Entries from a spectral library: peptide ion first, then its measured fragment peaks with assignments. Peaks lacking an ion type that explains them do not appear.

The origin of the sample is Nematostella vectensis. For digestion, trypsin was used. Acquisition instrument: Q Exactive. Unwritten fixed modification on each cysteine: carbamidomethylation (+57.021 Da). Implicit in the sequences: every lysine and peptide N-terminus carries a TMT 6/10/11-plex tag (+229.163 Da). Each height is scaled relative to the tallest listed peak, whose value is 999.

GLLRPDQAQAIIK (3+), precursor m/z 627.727
101.071: 159 <Imm-Q>
230.169: 888 <whole tag>
376.274: 576 <y1>
400.274: 101 <b2>
489.358: 356 <y2>
513.358: 91 <b3>
602.441: 185 <y3>
652.432: 276 <b4-17>
669.459: 137 <b4>
673.478: 197 <y4>
881.538: 999 <b6>
1000.631: 139 <y7>
1180.698: 92 <a9>
1208.691: 279 <b9>
1251.732: 119 <a10>
1279.729: 329 <b10>
1364.816: 93 <a11>
1392.813: 237 <b11>
Posterior probability: 99%

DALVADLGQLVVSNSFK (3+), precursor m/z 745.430
101.071: 109 <Imm-Q>
120.080: 164 <Imm-F>
230.169: 999 <whole tag>
299.170: 95 <internal LGQ>
376.274: 335 <y1>
523.342: 160 <y2>
529.315: 174 <b3>
610.373: 121 <y3>
628.383: 298 <b4>
699.418: 174 <b5>
811.446: 272 <y5>
814.446: 761 <b6>
910.515: 206 <y6>
927.530: 245 <b7>
984.552: 257 <b8>
1112.608: 146 <b9>
1225.693: 107 <b10>
Posterior probability: 99%

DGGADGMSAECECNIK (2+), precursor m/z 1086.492
230.169: 999 <whole tag>
345.196: 435 <b1>
376.274: 658 <y1>
402.218: 86 <b2>
459.239: 139 <b3>
489.358: 159 <y2>
502.281: 91 <a4>
530.274: 128 <b4>
603.401: 112 <y3>
645.300: 846 <b5>
702.322: 155 <b6>
763.430: 163 <y4>
833.363: 151 <b7>
920.395: 109 <b8>
1052.500: 132 <y6>
1120.476: 129 <b10>
1527.672: 153 <y11>
Posterior probability: 99%

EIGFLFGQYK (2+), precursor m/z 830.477
120.080: 102 <Imm-F>
230.169: 999 <whole tag>
318.179: 59 <internal IGF>
331.216: 326 <a1>
359.211: 839 <b1>
376.274: 362 <y1>
444.299: 143 <a2>
472.294: 268 <b2>
529.315: 276 <b3>
539.336: 253 <y2>
667.394: 74 <y3>
724.415: 289 <y4>
871.482: 223 <y5>
936.534: 99 <b6>
984.566: 103 <y6>
993.555: 51 <b7>
1121.614: 67 <b8>
1188.655: 90 <y8>
1301.737: 41 <y9>
Posterior probability: 99%